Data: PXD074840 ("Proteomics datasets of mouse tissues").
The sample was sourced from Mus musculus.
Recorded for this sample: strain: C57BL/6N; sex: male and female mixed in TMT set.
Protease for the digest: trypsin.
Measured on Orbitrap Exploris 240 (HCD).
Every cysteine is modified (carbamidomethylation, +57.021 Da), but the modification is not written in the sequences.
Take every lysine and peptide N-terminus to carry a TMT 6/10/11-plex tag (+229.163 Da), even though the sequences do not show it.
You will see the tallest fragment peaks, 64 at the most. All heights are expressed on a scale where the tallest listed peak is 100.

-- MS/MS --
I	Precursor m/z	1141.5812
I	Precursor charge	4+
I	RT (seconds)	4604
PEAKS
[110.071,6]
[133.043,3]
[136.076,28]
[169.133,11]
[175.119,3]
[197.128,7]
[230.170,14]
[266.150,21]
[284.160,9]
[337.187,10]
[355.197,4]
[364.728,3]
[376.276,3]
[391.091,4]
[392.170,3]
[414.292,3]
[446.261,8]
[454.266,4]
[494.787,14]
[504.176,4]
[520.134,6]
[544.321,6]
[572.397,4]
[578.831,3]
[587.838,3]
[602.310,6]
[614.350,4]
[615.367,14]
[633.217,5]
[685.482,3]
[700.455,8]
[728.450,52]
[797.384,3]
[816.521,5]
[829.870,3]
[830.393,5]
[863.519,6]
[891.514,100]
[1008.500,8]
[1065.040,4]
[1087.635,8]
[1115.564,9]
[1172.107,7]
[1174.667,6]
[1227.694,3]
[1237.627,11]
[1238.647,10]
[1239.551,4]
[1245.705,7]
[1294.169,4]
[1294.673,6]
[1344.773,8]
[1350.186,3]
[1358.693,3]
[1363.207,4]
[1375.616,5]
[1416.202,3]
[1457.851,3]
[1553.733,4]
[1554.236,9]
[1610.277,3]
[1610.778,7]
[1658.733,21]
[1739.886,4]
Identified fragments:
y1 +R 175.119
y3 +GC 392.170
y5 +PL 602.310
y8 +GGN 830.393
y13 1375.616
y16 +PGE 1658.733
y16²⁺ 829.870
y17²⁺ +K 1008.500
y18²⁺ +I 1065.040
y19²⁺ +T 1115.564
y20²⁺ +L 1172.107
y21²⁺ +M 1237.627
y22²⁺ +I 1294.169
y23²⁺ +E 1358.693
y24²⁺ +D 1416.202
y26²⁺ +CD 1553.733
y27²⁺ +L 1610.277
b2 +AL 414.292
b5 +SGG 615.367
b6 +L 728.450
b7 +Y 891.514
b9 +PV 1087.635
b10 +S 1174.667
b11 +A 1245.705
b12 +V 1344.773
b13 +L 1457.851
y23-NH3²⁺ 1350.186
b11-H2O 1227.694
a6 700.455
a7 863.519
PV-CO internal 169.133
PV internal 197.128
PVS-H2O internal 266.150
PVS internal 284.160
PVSA internal 355.197
CDD internal 391.091
PVSAV internal 454.266
LCDD internal 504.176
CDDE internal 520.134
TIK internal 572.397
LTIK internal 685.482
H immonium 110.071
C(cam) immonium 133.043
Y immonium 136.076
whole tag 230.170
y22²⁺+i 1294.673
y26²⁺+i 1554.236
y27²⁺+i 1610.778
Candidate sequences: {"ALSGGLYPVSAVLCDDEIMLTIKPGEHGSTYGGNPLGCR": 0.99}
Calculated mass: 4562.3013 Da
Intensity explained: 84%
Bond coverage: 23 of 38
Source protein: Ornithine aminotransferase, mitochondrial (Oat, P29758)
Protein's organism: Mus musculus
Residues whose order the peaks leave open: A1-L2, S3-G5, P8-V9, C14-D15, P24-E26, H27-Y31, G32-N34, P35-L36, G37-C38